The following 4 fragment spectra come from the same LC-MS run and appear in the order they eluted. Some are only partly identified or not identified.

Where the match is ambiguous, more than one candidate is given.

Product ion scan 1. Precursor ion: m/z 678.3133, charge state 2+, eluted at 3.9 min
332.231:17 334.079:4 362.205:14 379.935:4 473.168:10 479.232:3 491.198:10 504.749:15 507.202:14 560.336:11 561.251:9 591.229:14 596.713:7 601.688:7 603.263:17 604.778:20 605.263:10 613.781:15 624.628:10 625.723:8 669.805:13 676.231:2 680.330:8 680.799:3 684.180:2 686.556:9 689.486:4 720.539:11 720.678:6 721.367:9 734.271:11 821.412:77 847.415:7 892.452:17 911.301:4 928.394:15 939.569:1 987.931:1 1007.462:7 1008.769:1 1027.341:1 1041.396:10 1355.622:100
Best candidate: FSNDATC(+57.02)DIK(+57.02)K
P(correct): 0.60
Alternative assignments: FSNDATC(+57.02)D(+57.02)IKK (0.10)
Peak labels for the leading candidate:
- 332.231: y2
- 560.336: y4
- 604.778: y10^2
- 605.263: b10^2
- 669.805: p-NH3^2
- 821.412: y6
- 892.452: y7
- 1355.622: p

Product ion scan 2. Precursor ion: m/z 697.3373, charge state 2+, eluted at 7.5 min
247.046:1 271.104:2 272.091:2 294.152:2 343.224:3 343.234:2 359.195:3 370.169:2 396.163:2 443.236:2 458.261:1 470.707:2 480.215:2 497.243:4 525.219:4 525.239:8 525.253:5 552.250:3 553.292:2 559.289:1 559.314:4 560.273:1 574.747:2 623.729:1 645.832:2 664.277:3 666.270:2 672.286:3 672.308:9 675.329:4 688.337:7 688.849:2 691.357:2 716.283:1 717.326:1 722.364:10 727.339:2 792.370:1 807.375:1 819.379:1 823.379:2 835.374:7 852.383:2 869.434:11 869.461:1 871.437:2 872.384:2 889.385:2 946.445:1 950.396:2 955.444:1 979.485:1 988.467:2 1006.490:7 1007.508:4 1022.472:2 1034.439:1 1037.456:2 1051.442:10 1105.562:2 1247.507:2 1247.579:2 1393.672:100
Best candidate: (+57.02)-SGSVHFYTDPVK
P(correct): 0.70
Alternative assignments: -
Peak labels:
- 271.104: b3-H2O
- 343.234: y3
- 370.169: b4-H2O
- 458.261: y4
- 497.243: a5
- 525.239: b5
- 553.292: y9^2
- 559.314: y5
- 574.747: b10^2
- 672.308: b6
- 688.337: p-H2O^2
- 722.364: y6
- 807.375: a7
- 835.374: b7
- 869.434: y7
- 1006.490: y8
- 1051.442: b9
- 1105.562: y9
- 1247.579: b11
- 1393.672: p

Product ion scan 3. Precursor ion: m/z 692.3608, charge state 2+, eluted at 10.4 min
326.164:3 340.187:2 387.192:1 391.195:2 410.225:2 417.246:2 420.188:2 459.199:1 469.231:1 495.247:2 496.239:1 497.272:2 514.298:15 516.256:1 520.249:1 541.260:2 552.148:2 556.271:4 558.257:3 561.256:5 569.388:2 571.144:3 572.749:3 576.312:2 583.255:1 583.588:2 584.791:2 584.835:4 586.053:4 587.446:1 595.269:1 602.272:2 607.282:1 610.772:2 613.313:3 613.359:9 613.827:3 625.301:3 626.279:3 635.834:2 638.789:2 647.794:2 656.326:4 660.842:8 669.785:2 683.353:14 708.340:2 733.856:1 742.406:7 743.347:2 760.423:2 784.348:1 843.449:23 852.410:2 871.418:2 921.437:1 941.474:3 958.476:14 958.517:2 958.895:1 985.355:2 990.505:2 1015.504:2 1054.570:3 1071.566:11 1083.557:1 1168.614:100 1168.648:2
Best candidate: (+57.02)-GTPLDTEVPLER
P(correct): 0.75
Alternative assignments: -
Peak labels:
- 340.187: PLE internal
- 417.246: y3
- 497.272: y4-NH3
- 514.298: y4
- 541.260: b5
- 613.359: y5
- 683.353: p-H2O^2
- 742.406: y6
- 843.449: y7
- 852.410: b8-H2O
- 958.476: y8
- 1071.566: y9
- 1168.614: y10

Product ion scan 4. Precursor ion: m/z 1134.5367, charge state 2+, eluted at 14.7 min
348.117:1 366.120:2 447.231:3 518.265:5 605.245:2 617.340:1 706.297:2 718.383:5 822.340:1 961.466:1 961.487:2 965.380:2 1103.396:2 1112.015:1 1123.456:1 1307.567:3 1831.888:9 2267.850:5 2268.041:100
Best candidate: YDSAPATDGSGTALGWTVAWKN
P(correct): 0.90
Alternative assignments: -
Peak labels:
- 348.117: b3-H2O
- 366.120: b3
- 447.231: y3
- 518.265: y4
- 605.245: b6
- 617.340: y5
- 706.297: b7
- 718.383: y6
- 961.487: y8
- 965.380: b10
- 1123.456: b12
- 1307.567: b14
- 1831.888: y18
- 2268.041: p

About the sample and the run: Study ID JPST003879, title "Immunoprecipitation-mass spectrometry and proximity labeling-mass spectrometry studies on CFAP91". The sample was obtained from Mus musculus. The sample: method: nanoLC-MS/MS, timsTOF Pro. Protease: trypsin.